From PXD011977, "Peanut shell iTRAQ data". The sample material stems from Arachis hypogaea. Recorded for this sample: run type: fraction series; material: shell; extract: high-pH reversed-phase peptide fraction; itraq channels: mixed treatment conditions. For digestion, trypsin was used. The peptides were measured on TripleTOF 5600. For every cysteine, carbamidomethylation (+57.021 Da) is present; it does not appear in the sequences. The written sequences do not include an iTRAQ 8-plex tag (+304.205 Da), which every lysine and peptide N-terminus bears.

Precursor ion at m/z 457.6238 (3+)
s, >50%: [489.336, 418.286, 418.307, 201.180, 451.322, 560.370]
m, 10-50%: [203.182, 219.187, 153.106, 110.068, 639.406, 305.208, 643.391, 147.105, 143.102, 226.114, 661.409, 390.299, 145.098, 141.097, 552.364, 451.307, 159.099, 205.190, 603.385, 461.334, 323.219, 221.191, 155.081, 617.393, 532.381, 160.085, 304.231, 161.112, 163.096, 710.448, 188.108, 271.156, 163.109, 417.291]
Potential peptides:
#1 IAATASTK - 0.99
Calculated monoisotopic mass: 1369.8390 Da
Bonds covered: 6 of 7
From protein: Enoyl reductase (ER) domain-containing protein (Ahy_B06g085054, A0A444YTE4)
Neutral mass: 1369.850 Da
Residues whose order the peaks leave open: I1-A2
Fragment ions: a1 390.299, y1 451.322, a2 461.334, b2 489.336, a3 532.381, y2 552.364, b3 560.370, y3 639.406, b4 661.409, y4 710.448